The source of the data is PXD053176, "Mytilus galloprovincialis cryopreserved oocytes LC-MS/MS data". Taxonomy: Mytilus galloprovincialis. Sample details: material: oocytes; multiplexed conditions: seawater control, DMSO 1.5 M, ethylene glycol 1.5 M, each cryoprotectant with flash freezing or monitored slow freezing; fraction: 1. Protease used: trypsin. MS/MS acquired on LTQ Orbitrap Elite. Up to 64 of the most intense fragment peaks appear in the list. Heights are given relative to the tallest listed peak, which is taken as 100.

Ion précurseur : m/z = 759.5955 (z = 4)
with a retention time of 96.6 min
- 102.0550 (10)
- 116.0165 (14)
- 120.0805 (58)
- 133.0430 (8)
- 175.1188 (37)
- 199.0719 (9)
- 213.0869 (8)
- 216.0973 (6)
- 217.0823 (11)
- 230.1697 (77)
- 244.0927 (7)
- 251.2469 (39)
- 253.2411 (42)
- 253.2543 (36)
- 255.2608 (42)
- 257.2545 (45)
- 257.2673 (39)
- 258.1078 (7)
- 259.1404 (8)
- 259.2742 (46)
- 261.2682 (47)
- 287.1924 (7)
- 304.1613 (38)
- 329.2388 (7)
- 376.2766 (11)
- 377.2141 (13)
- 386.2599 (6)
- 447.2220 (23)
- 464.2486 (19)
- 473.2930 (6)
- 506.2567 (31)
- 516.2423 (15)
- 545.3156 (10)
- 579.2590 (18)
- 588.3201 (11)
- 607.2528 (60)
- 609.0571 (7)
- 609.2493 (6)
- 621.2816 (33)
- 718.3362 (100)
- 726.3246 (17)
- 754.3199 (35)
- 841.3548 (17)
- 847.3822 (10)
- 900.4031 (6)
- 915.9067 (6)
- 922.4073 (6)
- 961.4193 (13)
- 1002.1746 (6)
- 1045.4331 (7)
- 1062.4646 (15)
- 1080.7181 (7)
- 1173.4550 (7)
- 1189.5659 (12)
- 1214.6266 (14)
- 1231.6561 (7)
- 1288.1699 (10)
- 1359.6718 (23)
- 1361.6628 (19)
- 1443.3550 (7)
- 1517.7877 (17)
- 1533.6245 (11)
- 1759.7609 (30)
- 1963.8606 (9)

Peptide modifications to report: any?
Yes, a TMT 6/10/11-plex tag on the N-terminus, carbamidomethylation on C2, carbamidomethylation on C3 and a TMT 6/10/11-plex tag on K10.

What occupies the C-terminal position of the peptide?
Arginine, i.e. R.

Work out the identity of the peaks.
718.34: y6
230.17: cleaved tag
607.25: b3
120.08: Imm-F
175.12: y1
754.32: b4
621.28: y5
506.26: y4
1759.76: b11
447.22: b2
579.26: a3
841.35: b5
726.32: a4
1062.46: y9
961.42: y8
377.21: y3
588.32: int. DDK(tmt)
847.38: y7
102.06: Imm-E
259.14: y2-NH3
133.04: Imm-C(cam)
287.19: b1
1045.43: y9-NH3
922.41: b12-NH3++

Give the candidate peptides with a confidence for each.
(tmt)-GC(cam)C(cam)FSSEDDK(tmt)DTLTNEPDETTR, high, 99%

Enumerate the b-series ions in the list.
b1, b2, b3, b4, b5 and b11.